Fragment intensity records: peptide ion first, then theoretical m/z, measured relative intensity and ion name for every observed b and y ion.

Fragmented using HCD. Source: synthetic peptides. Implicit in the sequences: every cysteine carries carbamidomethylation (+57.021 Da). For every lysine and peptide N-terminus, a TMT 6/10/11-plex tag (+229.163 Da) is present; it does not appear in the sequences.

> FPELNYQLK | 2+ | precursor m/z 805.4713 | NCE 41
mz:376.276, y:719, label:y1
mz:377.239, y:999, label:b1
mz:474.291, y:60, label:b2
mz:489.360, y:490, label:y2
mz:603.334, y:430, label:b3
mz:617.418, y:260, label:y3
mz:716.418, y:130, label:b4
mz:780.482, y:210, label:y4
mz:830.461, y:250, label:b5
mz:894.525, y:150, label:y5
mz:993.524, y:80, label:b6
mz:1007.609, y:100, label:y6
mz:1121.583, y:70, label:b7
mz:1136.651, y:30, label:y7
mz:1233.704, y:170, label:y8

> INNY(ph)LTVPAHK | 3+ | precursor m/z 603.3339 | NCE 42
mz:257.171, y:819, label:y2²⁺
mz:292.690, y:240, label:y3²⁺
mz:341.216, y:310, label:y4²⁺
mz:343.254, y:180, label:b1
mz:376.276, y:999, label:y1
mz:390.750, y:20, label:y5²⁺
mz:457.297, y:140, label:b2
mz:513.335, y:500, label:y2
mz:571.340, y:749, label:b3
mz:584.372, y:220, label:y3
mz:681.424, y:549, label:y4
mz:780.493, y:40, label:y5
mz:814.370, y:350, label:b4
mz:927.454, y:170, label:b5
mz:1028.502, y:110, label:b6

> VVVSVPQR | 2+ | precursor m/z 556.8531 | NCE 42
mz:175.119, y:799, label:y1
mz:329.239, y:733, label:b1
mz:400.230, y:422, label:y3
mz:428.307, y:511, label:b2
mz:499.299, y:89, label:y4
mz:527.375, y:433, label:b3
mz:586.331, y:189, label:y5
mz:614.407, y:999, label:b4
mz:713.476, y:278, label:b5
mz:784.468, y:511, label:y7

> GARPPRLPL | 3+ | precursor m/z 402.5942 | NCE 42
mz:132.102, y:15, label:y1
mz:229.155, y:999, label:y2
mz:249.674, y:15, label:y4²⁺
mz:257.669, y:455, label:b3²⁺
mz:287.192, y:367, label:b1
mz:306.195, y:573, label:b4²⁺
mz:342.239, y:44, label:y3
mz:346.726, y:103, label:y6²⁺
mz:354.721, y:103, label:b5²⁺
mz:358.229, y:500, label:b2
mz:432.772, y:44, label:b6²⁺
mz:489.314, y:29, label:b7²⁺
mz:514.330, y:73, label:b3
mz:595.393, y:382, label:y5
mz:692.445, y:426, label:y6
mz:708.435, y:118, label:b5

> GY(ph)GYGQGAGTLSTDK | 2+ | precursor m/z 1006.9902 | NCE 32
mz:287.192, y:70, label:b1
mz:376.276, y:999, label:y1
mz:491.303, y:120, label:y2
mz:530.221, y:100, label:b2
mz:587.243, y:60, label:b3
mz:592.350, y:120, label:y3
mz:679.382, y:200, label:y4
mz:750.306, y:110, label:b4
mz:792.466, y:80, label:y5
mz:807.328, y:60, label:b5
mz:893.514, y:20, label:y6
mz:935.386, y:130, label:b6
mz:950.536, y:170, label:y7
mz:992.408, y:60, label:b7
mz:1021.573, y:30, label:y8
mz:1063.445, y:70, label:b8
mz:1078.594, y:90, label:y9
mz:1263.674, y:40, label:y11
mz:1637.705, y:60, label:b14

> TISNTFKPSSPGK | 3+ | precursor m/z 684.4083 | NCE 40
mz:331.218, y:360, label:b1
mz:376.276, y:310, label:y1
mz:433.297, y:100, label:y2
mz:444.302, y:180, label:b2
mz:530.350, y:669, label:y3
mz:579.866, y:90, label:y7²⁺
mz:617.382, y:280, label:y4
mz:625.879, y:400, label:b7²⁺
mz:645.377, y:180, label:b4
mz:653.400, y:40, label:y8²⁺
mz:674.405, y:30, label:b8²⁺
mz:703.924, y:100, label:y9²⁺
mz:704.414, y:200, label:y5
mz:717.922, y:80, label:b9²⁺
mz:746.425, y:210, label:b5
mz:760.945, y:60, label:y10²⁺
mz:761.438, y:70, label:b10²⁺
mz:801.467, y:999, label:y6
mz:804.461, y:100, label:y11²⁺
mz:861.004, y:60, label:y12²⁺
mz:893.493, y:230, label:b6
mz:1158.725, y:50, label:y7
mz:1250.751, y:80, label:b7

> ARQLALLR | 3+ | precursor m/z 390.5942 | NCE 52
mz:175.119, y:999, label:y1
mz:229.158, y:350, label:b2²⁺
mz:288.203, y:170, label:y2
mz:293.187, y:240, label:b3²⁺
mz:301.207, y:440, label:b1
mz:349.729, y:70, label:b4²⁺
mz:385.248, y:40, label:b5²⁺
mz:401.287, y:110, label:y3
mz:457.308, y:380, label:b2
mz:472.324, y:160, label:y4
mz:585.367, y:80, label:b3
mz:698.451, y:60, label:b4
mz:713.467, y:10, label:y6

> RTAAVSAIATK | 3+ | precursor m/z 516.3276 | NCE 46
mz:193.639, y:40, label:b1²⁺
mz:244.163, y:60, label:b2²⁺
mz:279.682, y:130, label:b3²⁺
mz:315.200, y:320, label:b4²⁺
mz:364.734, y:270, label:b5²⁺
mz:376.276, y:859, label:y1
mz:386.271, y:160, label:b1
mz:408.250, y:679, label:b6²⁺
mz:443.769, y:220, label:b7²⁺
mz:477.323, y:799, label:y2
mz:548.361, y:999, label:y3
mz:558.356, y:150, label:b3
mz:629.393, y:320, label:b4
mz:661.445, y:160, label:y4
mz:728.462, y:150, label:b5
mz:732.482, y:60, label:y5
mz:815.494, y:390, label:b6
mz:819.514, y:30, label:y6
mz:886.531, y:250, label:b7

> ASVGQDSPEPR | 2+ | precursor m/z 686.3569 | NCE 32
mz:175.119, y:60, label:y1
mz:272.172, y:739, label:y2
mz:301.207, y:140, label:b1
mz:388.239, y:100, label:b2
mz:487.308, y:110, label:b3
mz:498.267, y:60, label:y4
mz:544.329, y:40, label:b4
mz:585.299, y:999, label:y5
mz:672.388, y:60, label:b5
mz:700.326, y:20, label:y6
mz:787.415, y:969, label:b6
mz:828.385, y:10, label:y7
mz:874.447, y:170, label:b7
mz:885.406, y:100, label:y8
mz:984.474, y:50, label:y9
mz:1071.506, y:130, label:y10
mz:1100.542, y:509, label:b9
mz:1197.595, y:20, label:b10

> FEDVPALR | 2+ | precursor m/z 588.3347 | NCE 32
mz:175.119, y:420, label:y1
mz:288.203, y:20, label:y2
mz:377.239, y:80, label:b1
mz:456.293, y:120, label:y4
mz:506.281, y:90, label:b2
mz:555.361, y:949, label:y5
mz:621.308, y:999, label:b3
mz:670.388, y:80, label:y6
mz:720.377, y:400, label:b4
mz:799.431, y:100, label:y7
mz:817.429, y:30, label:b5
mz:888.466, y:280, label:b6
mz:1001.551, y:140, label:b7

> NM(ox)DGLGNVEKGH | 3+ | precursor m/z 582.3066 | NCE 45
mz:156.077, y:999, label:y1
mz:213.098, y:430, label:y2
mz:285.682, y:90, label:y3²⁺
mz:344.213, y:519, label:b1
mz:350.203, y:40, label:y4²⁺
mz:399.737, y:40, label:y5²⁺
mz:456.759, y:10, label:y6²⁺
mz:485.269, y:20, label:y7²⁺
mz:491.249, y:150, label:b2
mz:570.356, y:310, label:y3
mz:606.275, y:210, label:b3
mz:663.297, y:619, label:b4
mz:699.399, y:320, label:y4
mz:776.381, y:90, label:b5
mz:798.467, y:80, label:y5
mz:833.402, y:100, label:b6
mz:912.510, y:30, label:y6
mz:947.445, y:90, label:b7
mz:969.531, y:60, label:y7